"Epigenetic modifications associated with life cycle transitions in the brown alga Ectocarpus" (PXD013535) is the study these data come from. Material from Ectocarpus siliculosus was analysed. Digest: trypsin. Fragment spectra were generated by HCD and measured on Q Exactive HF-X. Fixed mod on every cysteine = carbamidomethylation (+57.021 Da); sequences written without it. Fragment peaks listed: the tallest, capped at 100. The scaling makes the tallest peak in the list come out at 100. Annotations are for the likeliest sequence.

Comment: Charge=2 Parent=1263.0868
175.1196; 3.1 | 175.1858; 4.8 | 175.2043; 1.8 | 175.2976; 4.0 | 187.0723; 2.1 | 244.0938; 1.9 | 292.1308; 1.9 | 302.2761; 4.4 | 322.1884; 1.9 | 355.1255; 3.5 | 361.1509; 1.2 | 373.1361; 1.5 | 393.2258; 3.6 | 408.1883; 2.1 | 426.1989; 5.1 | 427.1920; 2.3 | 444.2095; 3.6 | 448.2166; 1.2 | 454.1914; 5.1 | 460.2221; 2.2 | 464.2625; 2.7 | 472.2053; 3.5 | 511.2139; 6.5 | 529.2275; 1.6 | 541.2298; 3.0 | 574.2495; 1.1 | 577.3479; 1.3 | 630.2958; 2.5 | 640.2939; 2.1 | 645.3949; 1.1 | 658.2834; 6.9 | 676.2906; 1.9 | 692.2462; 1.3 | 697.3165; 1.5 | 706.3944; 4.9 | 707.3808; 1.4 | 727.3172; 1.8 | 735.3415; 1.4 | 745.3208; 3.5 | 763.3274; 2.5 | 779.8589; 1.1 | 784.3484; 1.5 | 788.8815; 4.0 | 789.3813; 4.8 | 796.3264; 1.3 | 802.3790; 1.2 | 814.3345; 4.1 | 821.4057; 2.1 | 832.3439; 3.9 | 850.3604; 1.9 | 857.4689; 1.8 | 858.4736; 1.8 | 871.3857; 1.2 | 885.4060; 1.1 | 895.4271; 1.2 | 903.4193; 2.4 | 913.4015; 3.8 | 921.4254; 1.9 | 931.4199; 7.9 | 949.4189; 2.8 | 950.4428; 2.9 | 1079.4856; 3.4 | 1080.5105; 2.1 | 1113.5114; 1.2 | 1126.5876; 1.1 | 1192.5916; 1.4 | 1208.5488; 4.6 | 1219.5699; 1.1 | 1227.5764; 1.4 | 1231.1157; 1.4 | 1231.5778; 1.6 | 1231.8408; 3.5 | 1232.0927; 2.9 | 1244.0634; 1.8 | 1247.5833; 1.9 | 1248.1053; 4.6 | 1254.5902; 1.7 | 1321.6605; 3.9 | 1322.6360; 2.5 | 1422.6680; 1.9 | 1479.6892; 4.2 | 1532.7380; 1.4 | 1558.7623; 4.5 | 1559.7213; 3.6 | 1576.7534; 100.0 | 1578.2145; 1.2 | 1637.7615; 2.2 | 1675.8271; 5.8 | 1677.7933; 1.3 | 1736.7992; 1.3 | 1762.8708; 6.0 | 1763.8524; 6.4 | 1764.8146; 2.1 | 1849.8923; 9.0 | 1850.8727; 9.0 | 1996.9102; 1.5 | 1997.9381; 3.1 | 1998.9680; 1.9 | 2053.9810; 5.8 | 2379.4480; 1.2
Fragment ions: {"175.1196": "y(1) +R", "322.1884": "y(2) +F", "393.2258": "y(3) +A", "464.2625": "y(4) +A", "577.3479": "y(5) +L", "706.3944": "y(6) +E", "1208.5488": "y(10)", "1422.6680": "y(12) +TI", "1479.6892": "y(13) +G", "1576.7534": "y(14) +P", "788.8815": "y(14)^2", "1675.8271": "y(15) +V", "1762.8708": "y(16) +S", "1849.8923": "y(17) +S", "2053.9810": "y(19) +GF", "187.0723": "b(2) +EG", "373.1361": "b(4) +EG", "472.2053": "b(5) +V", "529.2275": "b(6) +G", "676.2906": "b(7) +F", "763.3274": "b(8) +S", "850.3604": "b(9) +S", "949.4189": "b(10) +V", "1559.7213": "y(14)-NH3", "355.1255": "b(4)-H2O", "454.1914": "b(5)-H2O", "511.2139": "b(6)-H2O", "658.2834": "b(7)-H2O", "745.3208": "b(8)-H2O", "832.3439": "b(9)-H2O", "931.4199": "b(10)-H2O", "444.2095": "a(5)", "1254.5902": "p-NH3^2", "244.0938": "internal GEG", "292.1308": "internal GFS", "789.3813": "y(14)^2 13C"}
ID: EGEGVGFSSVPGTIEEEDELAAFR (99%)
Elemental formula: C109H165N27O42; Calculated mass: 2524.1605 Da; Cleavages seen: 17 of 23; Source protein: Uncharacterized protein (Esi_0016_0182, D7FLN9); Order taken from the database: E1-G2, E3-G4, T13-I14, E15-D18